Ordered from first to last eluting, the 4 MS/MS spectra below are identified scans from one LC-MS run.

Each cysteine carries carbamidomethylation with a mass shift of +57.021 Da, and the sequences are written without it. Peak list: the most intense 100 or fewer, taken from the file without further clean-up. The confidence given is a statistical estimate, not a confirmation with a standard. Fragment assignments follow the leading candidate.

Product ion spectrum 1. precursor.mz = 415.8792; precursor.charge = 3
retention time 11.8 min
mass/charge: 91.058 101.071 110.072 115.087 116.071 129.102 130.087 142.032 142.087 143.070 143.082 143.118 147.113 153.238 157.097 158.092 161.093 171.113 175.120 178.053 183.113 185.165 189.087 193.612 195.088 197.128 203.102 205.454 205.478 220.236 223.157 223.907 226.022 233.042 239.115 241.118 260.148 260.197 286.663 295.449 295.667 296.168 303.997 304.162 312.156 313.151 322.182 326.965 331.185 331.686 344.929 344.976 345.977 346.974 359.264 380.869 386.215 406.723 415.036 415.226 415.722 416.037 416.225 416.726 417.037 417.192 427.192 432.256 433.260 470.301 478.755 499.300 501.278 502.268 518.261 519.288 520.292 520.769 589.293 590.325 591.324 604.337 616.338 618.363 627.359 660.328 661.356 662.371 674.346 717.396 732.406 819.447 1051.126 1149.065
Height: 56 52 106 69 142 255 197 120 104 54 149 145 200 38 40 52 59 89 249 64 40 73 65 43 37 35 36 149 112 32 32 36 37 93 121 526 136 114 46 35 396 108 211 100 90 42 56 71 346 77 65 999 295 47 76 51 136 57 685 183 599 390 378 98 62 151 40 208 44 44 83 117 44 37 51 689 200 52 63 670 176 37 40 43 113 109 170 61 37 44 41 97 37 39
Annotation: imm(Q) = 101.071 | imm(H) = 110.072 | y1-H2O = 129.102 | y1-NH3 = 130.087 | y1 = 147.113 | a2 = 161.093 | b2 = 189.087 | y2 = 260.197 | y3 = 359.264 | b4 = 427.192 | y4-NH3 = 470.301 | y8 2+ = 478.755 | y9-NH3 2+ = 520.769 | y5 = 618.363 | y6 = 732.406 | y7 = 819.447
Proposed peptides: {"STTHSNMQVIK": "probable"}
PTMs: none | Calculated mass: 1244.6183 Da

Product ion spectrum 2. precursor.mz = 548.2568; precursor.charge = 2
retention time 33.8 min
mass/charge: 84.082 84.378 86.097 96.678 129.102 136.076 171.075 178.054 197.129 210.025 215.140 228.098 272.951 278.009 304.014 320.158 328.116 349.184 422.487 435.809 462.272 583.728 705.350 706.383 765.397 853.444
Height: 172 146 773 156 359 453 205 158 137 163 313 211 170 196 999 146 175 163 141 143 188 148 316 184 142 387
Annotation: imm(L/I) = 86.097 | imm(Y) = 136.076 | b2 = 171.075 | b3 = 228.098 | y3 = 349.184 | y4 = 462.272 | y6 = 705.350
Proposed peptides: {"[Acetyl]-AGGYNELSSR": "secure"}
PTMs: acetylation on the N-terminus | Calculated mass: 1094.4993 Da

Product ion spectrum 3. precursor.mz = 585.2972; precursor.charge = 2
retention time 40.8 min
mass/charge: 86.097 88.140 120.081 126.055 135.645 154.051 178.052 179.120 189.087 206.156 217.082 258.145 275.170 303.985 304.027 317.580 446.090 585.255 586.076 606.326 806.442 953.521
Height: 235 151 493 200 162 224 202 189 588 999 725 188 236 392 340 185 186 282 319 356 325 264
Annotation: imm(L/I) = 86.097 | imm(F) = 120.081 | a2 = 189.087 | b2 = 217.082 | y2-NH3 = 258.145 | y2 = 275.170 | y5 = 606.326 | y7 = 806.442 | y8 = 953.521
Proposed peptides: {"SEFSITMVQK": "probable"}
PTMs: none | Calculated mass: 1168.5798 Da

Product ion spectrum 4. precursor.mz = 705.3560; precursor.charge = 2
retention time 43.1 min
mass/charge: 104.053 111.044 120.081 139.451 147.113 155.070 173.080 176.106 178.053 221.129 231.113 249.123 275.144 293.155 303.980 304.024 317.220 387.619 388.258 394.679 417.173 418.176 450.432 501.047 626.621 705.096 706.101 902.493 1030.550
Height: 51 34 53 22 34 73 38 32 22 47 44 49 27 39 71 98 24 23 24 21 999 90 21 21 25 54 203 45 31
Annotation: imm(M) = 104.053 | imm(F) = 120.081 | y1 = 147.113 | a2 = 221.129 | b2-H2O = 231.113 | b2 = 249.123 | y3 = 317.220 | y4 = 388.258 | y9 = 902.493 | y10 = 1030.550
Proposed peptides: {"FTMQDSQALAAVK": "secure"}
PTMs: none | Calculated mass: 1408.7021 Da

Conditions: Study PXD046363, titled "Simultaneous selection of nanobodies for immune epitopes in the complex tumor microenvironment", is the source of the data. The material is from Mus musculus. Membrane proteins from mouse splenocytes pulled down with nanobody on Protein G beads, gel-resolved, trypsin digested, HLB cleanup; nanoLC (90 min gradient) on Q Exactive HF, HCD, 120,000 resolution. The enzyme used for digestion was trypsin. MS instrument: Q Exactive HF.